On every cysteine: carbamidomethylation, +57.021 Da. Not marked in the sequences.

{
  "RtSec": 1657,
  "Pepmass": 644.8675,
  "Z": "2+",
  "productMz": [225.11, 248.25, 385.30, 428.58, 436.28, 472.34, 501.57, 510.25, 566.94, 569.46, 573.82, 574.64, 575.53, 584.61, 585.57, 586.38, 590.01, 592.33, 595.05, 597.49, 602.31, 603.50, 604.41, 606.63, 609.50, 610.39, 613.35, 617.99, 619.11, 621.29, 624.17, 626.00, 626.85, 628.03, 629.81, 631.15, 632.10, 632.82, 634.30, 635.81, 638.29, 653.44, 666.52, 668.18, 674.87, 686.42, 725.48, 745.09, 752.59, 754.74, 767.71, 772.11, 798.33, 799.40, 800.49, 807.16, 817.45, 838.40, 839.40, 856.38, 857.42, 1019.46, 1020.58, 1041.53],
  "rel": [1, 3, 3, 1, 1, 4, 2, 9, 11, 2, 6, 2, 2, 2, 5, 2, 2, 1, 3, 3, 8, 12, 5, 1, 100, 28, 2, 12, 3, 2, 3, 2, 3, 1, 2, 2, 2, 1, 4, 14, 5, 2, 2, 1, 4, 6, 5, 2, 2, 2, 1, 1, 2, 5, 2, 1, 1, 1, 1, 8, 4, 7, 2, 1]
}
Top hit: GVIYGLTLSHTK - 0.99
Mods: none
Calculated monoisotopic mass: 1287.7187 Da
Cleavages seen: 6 of 11
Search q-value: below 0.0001
Precursor neutral mass: 1287.720 Da
Residues whose order the peaks leave open: G1-V2, G5-L6, T7-S9, T11-K12
Fragment ions: 248.25 is y2; 385.30 is y3; 510.25 is y9²⁺; 566.94 is y10²⁺; 603.50 is b6; 604.41 is b6 13C; 635.81 is parent-H2O²⁺; 856.38 is y8; 857.42 is y8 13C; 1019.46 is y9; 1020.58 is y9 13C

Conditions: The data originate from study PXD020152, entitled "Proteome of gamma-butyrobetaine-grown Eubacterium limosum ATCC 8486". Organism: Eubacterium limosum. The sample: strain: ATCC 8486; genome: CP019962.1; material: cells; treatment: gamma-butyrobetaine as growth substrate; dose: 50 mM; medium: defined anaerobic low salt medium. The proteins underwent trypsin digestion. The peptides were measured on Orbitrap Fusion. Fragments were measured at unit resolution, so match them within 0.5 m/z.